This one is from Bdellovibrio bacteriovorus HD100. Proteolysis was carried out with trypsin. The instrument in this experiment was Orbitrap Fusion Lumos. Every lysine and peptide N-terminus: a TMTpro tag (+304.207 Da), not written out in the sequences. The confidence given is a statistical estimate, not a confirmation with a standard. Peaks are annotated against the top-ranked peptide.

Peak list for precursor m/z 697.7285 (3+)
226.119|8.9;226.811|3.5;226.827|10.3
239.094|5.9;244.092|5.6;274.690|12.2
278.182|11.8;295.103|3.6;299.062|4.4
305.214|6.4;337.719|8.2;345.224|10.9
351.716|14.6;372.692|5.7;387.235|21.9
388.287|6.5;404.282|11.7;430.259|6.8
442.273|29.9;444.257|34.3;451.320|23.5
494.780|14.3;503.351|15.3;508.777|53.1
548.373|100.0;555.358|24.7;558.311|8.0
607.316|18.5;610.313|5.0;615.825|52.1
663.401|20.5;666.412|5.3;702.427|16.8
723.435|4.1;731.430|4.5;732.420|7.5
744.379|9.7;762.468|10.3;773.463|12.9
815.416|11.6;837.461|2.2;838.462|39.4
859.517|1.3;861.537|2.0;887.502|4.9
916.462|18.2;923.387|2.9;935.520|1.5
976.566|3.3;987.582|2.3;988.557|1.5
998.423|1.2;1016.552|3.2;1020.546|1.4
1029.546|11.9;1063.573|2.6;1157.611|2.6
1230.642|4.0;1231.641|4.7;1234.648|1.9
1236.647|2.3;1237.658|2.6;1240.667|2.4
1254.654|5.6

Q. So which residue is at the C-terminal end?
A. Residue: lysine (K).

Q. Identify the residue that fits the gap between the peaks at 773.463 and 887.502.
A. That is a gap of 114.039, so it matches asparagine (N) (residue mass 114.043).

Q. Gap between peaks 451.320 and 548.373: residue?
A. They sit 97.053 apart, and that matches proline (P) (residue mass 97.053).

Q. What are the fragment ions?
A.
244.092,internal-NE
274.690,y2^2+
278.182,b2^2+
305.214,intact tag
351.716,b3^2+
387.235,b4^2+
442.273,b1
444.257,b5^2+
451.320,y1
508.777,b6^2+
548.373,y2
555.358,b2
558.311,b7^2+
607.316,b8-NH3^2+
615.825,b8^2+
663.401,y3
702.427,b3
762.468,y4
773.463,b4
861.537,y5
887.502,b5
976.566,y6
988.557,a6
1016.552,b6
1230.642,b8
1231.641,b8 M+1

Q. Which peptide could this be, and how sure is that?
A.
1) HLFANEVDVVDPK (high)
Probable co-eluting peptide: VVYGDPQLTAHFDAVR, 3+, precursor 698.04. Ions: y3 345.224, b2 503.351, b3 666.412, b4 723.435, y6 744.379, y7 815.416, b5 838.462, y8 916.462, b6 935.520, y9 1029.546, b7 1063.573, y10 1157.611, y11 1254.654